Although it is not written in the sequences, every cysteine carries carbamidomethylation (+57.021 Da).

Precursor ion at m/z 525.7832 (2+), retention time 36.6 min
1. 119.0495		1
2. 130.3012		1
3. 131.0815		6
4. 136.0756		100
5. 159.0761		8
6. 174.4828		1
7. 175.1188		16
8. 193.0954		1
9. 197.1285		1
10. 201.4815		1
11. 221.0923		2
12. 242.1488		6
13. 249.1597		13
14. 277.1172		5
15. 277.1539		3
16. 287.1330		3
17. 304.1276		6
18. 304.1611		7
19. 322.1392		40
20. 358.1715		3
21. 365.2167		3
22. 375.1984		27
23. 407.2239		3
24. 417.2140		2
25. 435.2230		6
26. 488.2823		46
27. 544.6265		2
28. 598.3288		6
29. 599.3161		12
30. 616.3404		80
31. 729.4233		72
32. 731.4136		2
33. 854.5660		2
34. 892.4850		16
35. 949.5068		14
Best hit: TGYLQIAER (high, 99%)
Elemental formula: C46H75N13O15 | Precursor error: +1.2 ppm | Explained intensity: 96% | Backbone bonds with an ion: 8 of 8 | Protein: Dysbindin (DTNBP1, Q96EV8) | Position in protein: 213-221
Fragment matches:
- 175.1188: y1
- 304.1611: y2
- 375.1984: y3
- 488.2823: y4
- 616.3404: y5
- 729.4233: y6
- 365.2167: y6++
- 892.4850: y7
- 949.5068: y8
- 159.0761: b2
- 322.1392: b3
- 435.2230: b4
- 287.1330: y2-NH3
- 358.1715: y3-NH3
- 598.3288: y5-H2O
- 599.3161: y5-NH3
- 304.1276: b3-H2O
- 417.2140: b4-H2O
- 131.0815: a2
- 193.0954: GY-CO internal
- 221.0923: GY internal
- 242.1488: LQ internal
- 249.1597: YL-CO internal
- 277.1539: YL internal
- 136.0756: Imm-Y

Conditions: Source organism: Homo sapiens. Ions fragmented via HCD.